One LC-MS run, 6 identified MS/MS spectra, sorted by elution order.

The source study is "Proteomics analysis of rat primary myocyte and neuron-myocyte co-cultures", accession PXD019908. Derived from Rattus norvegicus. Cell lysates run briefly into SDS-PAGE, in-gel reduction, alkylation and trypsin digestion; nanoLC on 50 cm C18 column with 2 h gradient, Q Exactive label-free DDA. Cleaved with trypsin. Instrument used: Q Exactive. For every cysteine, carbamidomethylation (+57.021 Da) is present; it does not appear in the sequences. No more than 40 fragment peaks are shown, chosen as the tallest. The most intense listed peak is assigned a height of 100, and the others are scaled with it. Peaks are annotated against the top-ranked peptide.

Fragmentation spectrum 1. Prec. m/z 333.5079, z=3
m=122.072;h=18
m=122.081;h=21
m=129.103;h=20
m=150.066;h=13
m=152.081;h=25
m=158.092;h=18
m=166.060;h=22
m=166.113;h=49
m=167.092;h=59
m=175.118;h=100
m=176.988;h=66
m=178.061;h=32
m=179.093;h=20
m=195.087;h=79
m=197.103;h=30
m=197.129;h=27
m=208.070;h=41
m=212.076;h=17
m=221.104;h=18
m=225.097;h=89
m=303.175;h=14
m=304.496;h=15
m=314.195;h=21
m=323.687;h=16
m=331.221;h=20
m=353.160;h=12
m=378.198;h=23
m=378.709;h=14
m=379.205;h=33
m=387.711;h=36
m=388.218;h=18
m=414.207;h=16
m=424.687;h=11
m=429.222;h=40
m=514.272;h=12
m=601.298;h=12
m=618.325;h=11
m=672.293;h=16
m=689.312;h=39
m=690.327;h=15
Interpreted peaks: 175.118 = y1 | 225.097 = b2 | 166.113 = y2++ | 429.222 = y3-NH3 | 387.711 = y6++ | 379.205 = y6-NH3++ | 197.103 = a2 | 314.195 = y2-NH3 | 331.221 = y2 | 158.092 = y1-NH3 | 323.687 = y5++ | 304.496 = y7+++ | 378.709 = y6-H2O++ | 353.160 = b3
Match: SHQSLDRR - 0.98

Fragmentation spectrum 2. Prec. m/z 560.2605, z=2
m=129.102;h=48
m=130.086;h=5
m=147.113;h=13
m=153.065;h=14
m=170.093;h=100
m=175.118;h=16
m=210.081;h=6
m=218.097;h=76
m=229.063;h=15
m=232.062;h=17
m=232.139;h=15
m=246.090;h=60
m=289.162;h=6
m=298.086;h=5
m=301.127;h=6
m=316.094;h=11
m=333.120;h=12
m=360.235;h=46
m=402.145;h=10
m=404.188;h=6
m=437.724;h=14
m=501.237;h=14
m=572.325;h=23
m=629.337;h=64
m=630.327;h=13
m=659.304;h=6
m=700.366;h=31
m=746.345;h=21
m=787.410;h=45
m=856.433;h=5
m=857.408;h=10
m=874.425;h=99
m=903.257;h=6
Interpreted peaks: 874.425 = y9 | 218.097 = a2 | 629.337 = y6 | 246.090 = b2 | 129.102 = y1-H2O | 360.235 = y3 | 787.410 = y8 | 700.366 = y7 | 572.325 = y5 | 229.063 = b2-NH3 | 437.724 = y9++ | 147.113 = y1 | 333.120 = b3 | 316.094 = b3-NH3 | 857.408 = y9-NH3 | 402.145 = b4-H2O | 856.433 = y9-H2O | 130.086 = y1-NH3
Match: NMSSAGPDGRK - 0.99

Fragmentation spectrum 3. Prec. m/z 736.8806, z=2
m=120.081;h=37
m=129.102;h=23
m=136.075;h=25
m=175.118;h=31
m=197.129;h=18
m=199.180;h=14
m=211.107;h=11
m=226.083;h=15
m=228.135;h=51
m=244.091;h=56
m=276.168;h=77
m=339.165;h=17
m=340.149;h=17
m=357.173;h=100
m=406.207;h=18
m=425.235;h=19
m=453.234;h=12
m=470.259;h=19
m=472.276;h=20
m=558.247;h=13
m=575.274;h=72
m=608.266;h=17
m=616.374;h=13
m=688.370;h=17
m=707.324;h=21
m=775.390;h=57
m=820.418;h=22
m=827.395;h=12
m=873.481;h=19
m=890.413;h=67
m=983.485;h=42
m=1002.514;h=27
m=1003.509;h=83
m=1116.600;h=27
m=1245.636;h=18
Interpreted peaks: 357.173 = b3 | 1003.509 = y9 | 276.168 = y2 | 575.274 = y5 | 890.413 = y8 | 775.390 = y7 | 244.091 = int(NE) | 228.135 = b2 | 175.118 = y1 | 1116.600 = y10 | 470.259 = b4 | 1245.636 = y11 | 339.165 = b3-H2O | 340.149 = b3-NH3 | 688.370 = y6 | 226.083 = int(NE-H2O) | 558.247 = y5-NH3 | 453.234 = b4-NH3 | 211.107 = b2-NH3
Match: INELLDSLPSDTR - 0.99

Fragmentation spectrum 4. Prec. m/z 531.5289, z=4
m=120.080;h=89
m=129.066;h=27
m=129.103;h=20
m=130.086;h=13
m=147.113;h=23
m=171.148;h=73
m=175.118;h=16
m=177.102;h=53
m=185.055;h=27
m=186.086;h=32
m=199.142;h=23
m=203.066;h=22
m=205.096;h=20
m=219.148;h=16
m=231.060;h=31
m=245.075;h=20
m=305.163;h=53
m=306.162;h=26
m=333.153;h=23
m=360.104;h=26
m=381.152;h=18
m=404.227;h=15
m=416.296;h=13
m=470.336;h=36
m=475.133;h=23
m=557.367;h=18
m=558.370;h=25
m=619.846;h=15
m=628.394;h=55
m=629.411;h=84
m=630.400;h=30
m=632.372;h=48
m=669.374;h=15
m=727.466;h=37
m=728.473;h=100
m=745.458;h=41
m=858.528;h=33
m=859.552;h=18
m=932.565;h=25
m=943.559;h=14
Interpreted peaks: 171.148 = a2 | 632.372 = y5 | 745.458 = y6 | 858.528 = y7 | 360.104 = int(DDE) | 147.113 = y1 | 199.142 = b2 | 475.133 = int(DDED) | 129.103 = y1-H2O | 381.152 = int(DQH) | 669.374 = y11++ | 619.846 = y10++ | 416.296 = y3 | 130.086 = y1-NH3
Match: VVDDEDLVDQHLISELRK - 0.90
Looks chimeric with: GAGFVASPLLK [z=2] - 129.066 = b2 | 186.086 = b3 | 333.153 = b4 | 470.336 = y4 | 557.367 = y5 | 727.466 = y7

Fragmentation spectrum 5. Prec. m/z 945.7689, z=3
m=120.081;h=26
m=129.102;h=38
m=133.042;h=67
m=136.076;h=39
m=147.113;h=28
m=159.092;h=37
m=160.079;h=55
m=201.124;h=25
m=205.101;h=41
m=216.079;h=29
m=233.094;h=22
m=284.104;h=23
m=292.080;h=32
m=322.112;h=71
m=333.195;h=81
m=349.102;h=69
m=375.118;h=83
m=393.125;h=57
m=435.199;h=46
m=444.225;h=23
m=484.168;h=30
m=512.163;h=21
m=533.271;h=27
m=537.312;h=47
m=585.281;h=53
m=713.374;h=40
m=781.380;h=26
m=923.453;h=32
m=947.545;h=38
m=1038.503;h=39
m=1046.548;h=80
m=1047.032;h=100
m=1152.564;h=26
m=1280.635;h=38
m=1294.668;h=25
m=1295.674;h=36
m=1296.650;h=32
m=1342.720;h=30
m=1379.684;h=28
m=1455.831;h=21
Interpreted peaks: 375.118 = b3-H2O | 333.195 = y2 | 1046.548 = y19++ | 349.102 = int(CMG) | 133.042 = imm C(cam) | 393.125 = b3 | 205.101 = a2 | 136.076 = imm Y | 1038.503 = y9 | 1280.635 = y11 | 129.102 = y1-H2O | 159.092 = imm W | 923.453 = y8 | 292.080 = int(CM) | 147.113 = y1 | 1379.684 = y12 | 533.271 = y4 | 781.380 = y6 | 120.081 = imm F | 444.225 = y3-H2O | 233.094 = b2 | 512.163 = int(CMGY)
Match: MTCMGYPGTTLDKVELDAATFAEWK - 0.90

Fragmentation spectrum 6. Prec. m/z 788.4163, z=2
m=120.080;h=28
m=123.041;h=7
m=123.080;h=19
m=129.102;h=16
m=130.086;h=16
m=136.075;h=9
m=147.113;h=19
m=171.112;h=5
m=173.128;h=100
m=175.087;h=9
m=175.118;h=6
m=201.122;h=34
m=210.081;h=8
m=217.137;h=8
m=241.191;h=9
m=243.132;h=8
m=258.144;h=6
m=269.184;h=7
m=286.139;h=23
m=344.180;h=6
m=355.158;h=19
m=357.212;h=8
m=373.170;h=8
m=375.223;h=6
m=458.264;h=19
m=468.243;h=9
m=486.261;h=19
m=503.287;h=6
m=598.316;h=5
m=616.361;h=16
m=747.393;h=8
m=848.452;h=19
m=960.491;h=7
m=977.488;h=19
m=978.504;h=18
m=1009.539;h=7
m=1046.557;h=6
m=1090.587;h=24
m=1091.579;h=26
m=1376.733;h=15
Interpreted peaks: 173.128 = a2 | 201.122 = b2 | 1090.587 = y9 | 286.139 = int(LDG) | 848.452 = y7 | 147.113 = y1 | 355.158 = b4-H2O | 977.488 = y8 | 486.261 = b5 | 129.102 = y1-H2O | 130.086 = y1-NH3 | 616.361 = y5 | 468.243 = b5-H2O | 373.170 = b4 | 357.212 = y3-H2O | 243.132 = int(LE) | 747.393 = y6 | 375.223 = y3 | 503.287 = y4 | 344.180 = int(LET) | 171.112 = int(GL)
Match: SLDGLLETMIQEVK - 0.99